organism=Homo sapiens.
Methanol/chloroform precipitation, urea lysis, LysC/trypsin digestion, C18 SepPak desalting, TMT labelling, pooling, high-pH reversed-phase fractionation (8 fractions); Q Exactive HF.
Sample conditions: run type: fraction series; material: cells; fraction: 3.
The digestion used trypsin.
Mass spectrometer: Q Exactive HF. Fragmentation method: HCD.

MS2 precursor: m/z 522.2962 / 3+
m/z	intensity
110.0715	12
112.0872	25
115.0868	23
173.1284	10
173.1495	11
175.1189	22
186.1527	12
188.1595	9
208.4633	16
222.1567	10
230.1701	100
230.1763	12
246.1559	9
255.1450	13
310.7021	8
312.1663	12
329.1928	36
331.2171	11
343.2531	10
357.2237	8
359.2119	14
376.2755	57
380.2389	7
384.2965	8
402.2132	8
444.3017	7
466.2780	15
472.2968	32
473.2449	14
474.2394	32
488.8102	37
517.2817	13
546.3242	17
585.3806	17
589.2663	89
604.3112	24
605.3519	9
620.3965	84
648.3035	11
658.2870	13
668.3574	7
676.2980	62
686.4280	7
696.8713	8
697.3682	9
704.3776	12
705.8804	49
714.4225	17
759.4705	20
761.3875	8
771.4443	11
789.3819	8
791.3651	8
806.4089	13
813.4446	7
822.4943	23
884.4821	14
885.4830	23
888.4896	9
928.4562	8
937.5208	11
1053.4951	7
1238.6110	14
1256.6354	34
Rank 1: (tmt)-EDDSIRPFK(tmt) (0.99)
Mods: a TMT 6/10/11-plex tag on the N-terminus and a TMT 6/10/11-plex tag on K9
Calculated monoisotopic mass: 1563.8663 Da
Error: +0.3 ppm
Intensity explained: 50%
Bond coverage: 7 of 8
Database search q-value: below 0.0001
Protein's organism: Homo sapiens
Neutral mass: 1563.867 Da
Fragment ions:
230.1701  whole tag
589.2663  b3+
620.3965  y3+
676.2980  b4+
376.2755  y1+
488.8102  y6++
474.2394  b2+
112.0872  R-NH3 immonium
759.4705  y4-NH3+
546.3242  y7++
359.2119  b1+
473.2449  b6++
658.2870  b4-H2O+
331.2171  a1+
648.3035  a4+
357.2237  internal SIR
789.3819  b5+
761.3875  a5+
928.4562  b6-NH3+
310.7021  y3++
380.2389  y4-NH3++